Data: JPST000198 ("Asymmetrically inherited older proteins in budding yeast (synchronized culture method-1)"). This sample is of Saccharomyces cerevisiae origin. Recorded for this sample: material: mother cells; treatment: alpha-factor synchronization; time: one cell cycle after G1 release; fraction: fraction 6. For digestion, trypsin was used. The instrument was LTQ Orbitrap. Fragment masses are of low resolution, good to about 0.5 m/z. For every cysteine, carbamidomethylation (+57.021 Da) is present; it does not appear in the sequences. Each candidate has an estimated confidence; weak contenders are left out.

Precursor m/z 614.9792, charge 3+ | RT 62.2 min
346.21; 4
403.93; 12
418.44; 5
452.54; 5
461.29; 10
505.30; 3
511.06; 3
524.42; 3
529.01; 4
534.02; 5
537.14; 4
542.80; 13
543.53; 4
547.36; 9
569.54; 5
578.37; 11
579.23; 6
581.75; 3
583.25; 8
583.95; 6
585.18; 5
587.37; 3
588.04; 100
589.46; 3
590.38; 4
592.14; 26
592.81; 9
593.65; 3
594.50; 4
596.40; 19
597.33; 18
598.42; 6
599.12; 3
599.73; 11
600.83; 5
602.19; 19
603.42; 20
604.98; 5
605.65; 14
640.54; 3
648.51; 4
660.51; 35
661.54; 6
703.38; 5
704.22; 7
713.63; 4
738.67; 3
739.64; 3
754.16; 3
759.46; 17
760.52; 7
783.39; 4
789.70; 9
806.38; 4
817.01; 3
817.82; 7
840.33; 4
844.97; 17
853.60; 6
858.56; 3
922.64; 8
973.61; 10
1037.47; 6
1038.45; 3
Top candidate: HQKEPADDYVLEASIK, 99%
PTMs: none
Calculated monoisotopic mass: 1841.9159 Da
Bond coverage: 8 of 15
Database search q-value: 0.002
Protein: Elongator complex protein 2 (ELP2, P42935)
Location: 684-699
Species: Saccharomyces cerevisiae
Neutral mass: 1841.916 Da
What each peak is: 418.44 y4, 547.36 y5, 660.51 y6, 759.46 y7, 922.64 y8, 1037.47 y9, 789.70 y14^2+, 853.60 y15^2+, 806.38 b7, 403.93 b7^2+, 461.29 b8^2+, 542.80 b9^2+, 505.30 b4-H2O, 583.25 b10-H2O^2+, 603.42 b5-NH3 or y11-H2O^2+, 661.54 y6 M+1, 760.52 y7 M+1, 1038.45 y9 M+1